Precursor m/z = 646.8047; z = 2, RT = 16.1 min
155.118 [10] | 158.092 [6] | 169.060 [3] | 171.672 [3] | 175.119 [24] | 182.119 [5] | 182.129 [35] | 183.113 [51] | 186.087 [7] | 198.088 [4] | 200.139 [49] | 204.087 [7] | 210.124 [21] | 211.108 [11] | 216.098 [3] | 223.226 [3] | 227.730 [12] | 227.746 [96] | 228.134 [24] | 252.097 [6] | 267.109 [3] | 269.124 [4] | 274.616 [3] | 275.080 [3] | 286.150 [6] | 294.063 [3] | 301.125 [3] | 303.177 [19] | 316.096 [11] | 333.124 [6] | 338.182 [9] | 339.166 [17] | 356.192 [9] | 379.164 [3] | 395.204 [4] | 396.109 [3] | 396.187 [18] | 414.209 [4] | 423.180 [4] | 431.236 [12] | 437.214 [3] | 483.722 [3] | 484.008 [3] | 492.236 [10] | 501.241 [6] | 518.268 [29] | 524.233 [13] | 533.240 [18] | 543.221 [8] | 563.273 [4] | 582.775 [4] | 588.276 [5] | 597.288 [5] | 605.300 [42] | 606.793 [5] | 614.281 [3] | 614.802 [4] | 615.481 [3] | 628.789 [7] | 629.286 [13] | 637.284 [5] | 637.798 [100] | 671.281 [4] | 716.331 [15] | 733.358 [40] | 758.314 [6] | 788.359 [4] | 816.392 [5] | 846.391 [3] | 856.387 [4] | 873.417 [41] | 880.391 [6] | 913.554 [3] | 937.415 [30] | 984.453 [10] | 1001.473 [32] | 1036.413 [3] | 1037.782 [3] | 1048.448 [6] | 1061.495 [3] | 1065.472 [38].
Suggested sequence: QVQGM[Oxidation]QSSQQR (firm)
Modified residues: oxidation on M5 | Calculated mass: 1291.5939 Da | Cleavages seen: 10 of 10 | Measured neutral mass: 1291.595 Da | Residues the ladder does not order: none
Annotation: 158.092 = y1-NH3, 175.119 = y1, 186.087 = int QG, 198.088 = int QS-H2O, 200.139 = a2, 210.124 = b2-H2O, 211.108 = b2-NH3, 216.098 = int QS, 228.134 = b2, 286.150 = y2-NH3, 303.177 = y2, 333.124 = int QGM[Oxidation], 338.182 = b3-H2O, 339.166 = b3-NH3, 356.192 = b3, 395.204 = b4-H2O, 396.187 = b4-NH3, 414.209 = y3-NH3, 431.236 = y3, 501.241 = y4-NH3, 518.268 = y4, 524.233 = y9-H2O^2, 533.240 = y9^2, 543.221 = b5-NH3, 582.775 = y10^2, 588.276 = y5-NH3, 605.300 = y5, 614.802 = precursor-CH4SO^2, 637.798 = precursor-H2O^2, 671.281 = b6-NH3, 716.331 = y6-NH3, 733.358 = y6, 758.314 = b7-NH3, 816.392 = y7-CH4SO, 873.417 = y8-CH4SO, 880.391 = y7, 937.415 = y8, 1001.473 = y9-CH4SO, 1048.448 = y9-NH3, 1065.472 = y9

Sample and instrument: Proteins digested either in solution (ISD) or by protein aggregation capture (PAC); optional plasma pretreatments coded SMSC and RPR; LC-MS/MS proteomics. For digestion, trypsin was used. The data were collected using HCD fragmentation.